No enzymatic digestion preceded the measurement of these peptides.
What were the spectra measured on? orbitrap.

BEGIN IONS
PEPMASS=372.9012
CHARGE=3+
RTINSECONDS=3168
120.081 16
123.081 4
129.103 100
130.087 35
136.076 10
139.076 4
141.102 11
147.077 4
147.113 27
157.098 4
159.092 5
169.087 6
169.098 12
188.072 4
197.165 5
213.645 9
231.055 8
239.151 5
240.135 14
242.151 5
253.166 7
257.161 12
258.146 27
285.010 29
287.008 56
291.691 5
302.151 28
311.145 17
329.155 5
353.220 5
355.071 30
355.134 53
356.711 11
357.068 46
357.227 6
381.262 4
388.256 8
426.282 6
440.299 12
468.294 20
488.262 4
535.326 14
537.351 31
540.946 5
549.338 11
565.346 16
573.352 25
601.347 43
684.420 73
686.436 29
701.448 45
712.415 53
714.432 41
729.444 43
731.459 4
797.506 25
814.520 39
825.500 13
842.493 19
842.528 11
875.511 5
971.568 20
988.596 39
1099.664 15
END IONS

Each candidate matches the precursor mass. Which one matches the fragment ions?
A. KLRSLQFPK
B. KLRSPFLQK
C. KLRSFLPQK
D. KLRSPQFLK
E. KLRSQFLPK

Chosen: B (KLRSPFLQK).

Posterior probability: 0.99
Matched peaks: 120.08 Imm-F, 129.10 y_1-H2O, 130.09 y_1-NH3, 147.11 y_1, 257.16 y_2-H2O, 258.15 y_2-NH3, 291.69 b_5^2, 356.71 b_6-NH3^2, 357.23 LRS internal, 381.26 b_3-NH3, 388.26 y_3, 468.29 b_4-NH3, 488.26 RSPF internal, 535.33 y_4, 565.35 b_5-NH3, 701.45 a_6, 712.42 b_6-NH3, 729.44 b_6, 825.50 b_7-NH3, 842.53 b_7, 875.51 y_7, 971.57 y_8-NH3, 988.60 y_8